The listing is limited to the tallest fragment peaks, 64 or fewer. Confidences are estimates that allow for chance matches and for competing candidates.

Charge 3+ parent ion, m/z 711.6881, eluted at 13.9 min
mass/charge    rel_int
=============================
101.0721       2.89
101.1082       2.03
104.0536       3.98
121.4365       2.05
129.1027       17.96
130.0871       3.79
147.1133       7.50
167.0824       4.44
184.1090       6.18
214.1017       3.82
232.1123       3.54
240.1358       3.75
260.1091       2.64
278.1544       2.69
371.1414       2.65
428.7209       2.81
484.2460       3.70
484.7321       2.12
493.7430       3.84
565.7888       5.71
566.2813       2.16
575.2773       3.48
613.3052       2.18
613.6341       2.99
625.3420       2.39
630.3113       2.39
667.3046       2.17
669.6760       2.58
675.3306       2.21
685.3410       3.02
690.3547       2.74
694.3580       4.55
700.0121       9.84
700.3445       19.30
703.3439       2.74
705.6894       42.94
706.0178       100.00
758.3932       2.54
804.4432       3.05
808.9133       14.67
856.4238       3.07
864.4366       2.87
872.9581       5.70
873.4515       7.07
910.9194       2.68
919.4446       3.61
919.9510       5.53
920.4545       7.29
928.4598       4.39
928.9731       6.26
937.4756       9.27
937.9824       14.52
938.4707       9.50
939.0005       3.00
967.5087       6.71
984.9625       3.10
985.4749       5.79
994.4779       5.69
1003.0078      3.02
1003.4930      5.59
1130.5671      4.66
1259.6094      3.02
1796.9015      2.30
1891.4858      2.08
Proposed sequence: QMEKTQKEYYLREQMK (very strong, 99%)
Elemental formula: C92H149N25O29S2
Theoretical neutral mass: 2132.0394 Da
Precursor error: +1.4 ppm
Bonds covered: 13 of 15
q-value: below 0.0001
Measured neutral mass: 2132.042 Da
Matched peaks: y1 +K = 147.1133, y2 +M = 278.1544, y6 = 804.4432, y7 +Y = 967.5087, y8 +Y = 1130.5671, y8 2+ = 565.7888, y9 +E = 1259.6094, y9 2+ = 630.3113, y10 2+ +K = 694.3580, y11 2+ +Q = 758.3932, y12 2+ +T = 808.9133, y13 2+ +K = 872.9581, y14 2+ +E = 937.4756, y15 2+ +M = 1003.0078, b2 +QM = 260.1091, b8 = 1003.4930, b13 2+ = 864.4366, b14 2+ +Q = 928.4598, y1-H2O = 129.1027, y1-NH3 = 130.0871, y14-NH3 2+ = 928.9731, y15-NH3 2+ = 994.4779, b3-H2O = 371.1414, b7-H2O 2+ = 428.7209, b8-H2O = 985.4749, b8-NH3 2+ = 493.7430, b14-H2O 2+ = 919.4446, b14-NH3 2+ = 919.9510, b15-H2O 2+ = 984.9625, a1 = 101.0721, a2 = 232.1123, parent-H2O 3+ = 705.6894, parent-NH3 3+ = 706.0178, Imm-K = 101.1082, Imm-M = 104.0536, b14-NH3 2+ iso1 = 920.4545, y14 2+ iso1 = 937.9824

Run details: The sample was sourced from Desulfofundulus sp. TPOSR. The sample: strain: TPOSR (DSM 110707); genome: GCF_011393055.1; material: cells; treatment: lactate (20 mM) as electron donor; time: mid-exponential phase. Proteins were subjected to digestion with trypsin. MS2 spectra: HCD, acquired on Orbitrap Exploris 480.